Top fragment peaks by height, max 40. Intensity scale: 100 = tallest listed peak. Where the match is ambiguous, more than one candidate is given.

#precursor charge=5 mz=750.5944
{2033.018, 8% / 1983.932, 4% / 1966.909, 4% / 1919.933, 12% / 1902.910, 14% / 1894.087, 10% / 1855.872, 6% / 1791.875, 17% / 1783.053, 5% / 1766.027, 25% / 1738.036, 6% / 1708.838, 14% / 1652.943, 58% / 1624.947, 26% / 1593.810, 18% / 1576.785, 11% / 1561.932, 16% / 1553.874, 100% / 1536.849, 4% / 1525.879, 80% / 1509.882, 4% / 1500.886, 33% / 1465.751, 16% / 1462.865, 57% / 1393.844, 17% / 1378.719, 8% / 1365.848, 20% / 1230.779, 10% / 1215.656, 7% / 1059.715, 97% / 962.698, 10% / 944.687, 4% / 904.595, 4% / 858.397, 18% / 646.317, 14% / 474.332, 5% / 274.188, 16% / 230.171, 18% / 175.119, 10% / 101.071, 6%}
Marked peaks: 175.12 [y(1)+ +R]; 274.19 [y(2)+ +V]; 646.32 [y(5)+ +ENE]; 858.40 [y(7)+ +PD]; 1215.66 [y(8)+ +K[TMT6plex]]; 1378.72 [y(9)+ +Y]; 1465.75 [y(10)+ +S]; 1593.81 [y(11)+ +Q]; 1708.84 [y(12)+ +D]; 1855.87 [y(13)+ +M[Oxidation]]; 1983.93 [y(14)+ +Q]; 944.69 [b(2)+ +[TMT6plex]-K[TMT6plex]K[TMT6plex]]; 1059.72 [b(3)+ +N[Deamidated]]; 1230.78 [b(5)+ +GN]; 1393.84 [b(6)+ +Y]; 1553.87 [b(7)+ +C[Carbamidomethyl]]; 1652.94 [b(8)+ +V]; 1766.03 [b(9)+ +L]; 1894.09 [b(10)+ +Q]; 1576.79 [y(11)-NH3+]; 1791.88 [y(13)-CH4SO+]; 1919.93 [y(14)-CH4SO+]; 1966.91 [y(14)-NH3+]; 2033.02 [y(15)-CH4SO+]; 1536.85 [b(7)-NH3+]; 1365.85 [a(6)+]; 1525.88 [a(7)+]; 1624.95 [a(8)+]; 1738.04 [a(9)+]; 101.07 [imm. Q]; 230.17 [whole tag]
Candidate: [TMT6plex]-K[TMT6plex]K[TMT6plex]N[Deamidated]GNYC[Carbamidomethyl]VLQM[Oxidation]DQSYK[TMT6plex]PDENEVR (95%)
Chemical formula: C150[13C]16H266N38[15N]4O51S2 | Calculated mass: 3747.9372 Da | Mass error: -0.4 ppm | Explained intensity: 82% | Bond coverage: 17 of 22 | Protein: Bifunctional purine biosynthesis protein ATIC (ATIC, P31939) | Location: 357-379 | Species: Homo sapiens | Precursor neutral mass: 3747.936 Da | Order not shown by the fragments: K1-K2, G4-N5, P17-D18, E19-E21

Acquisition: Sample source (organism): Homo sapiens. Proteins were cut into peptides with trypsin. Data were collected on Q Exactive HF-X. Where isotope peaks gave a fragment's charge, it was converted to its singly charged m/z.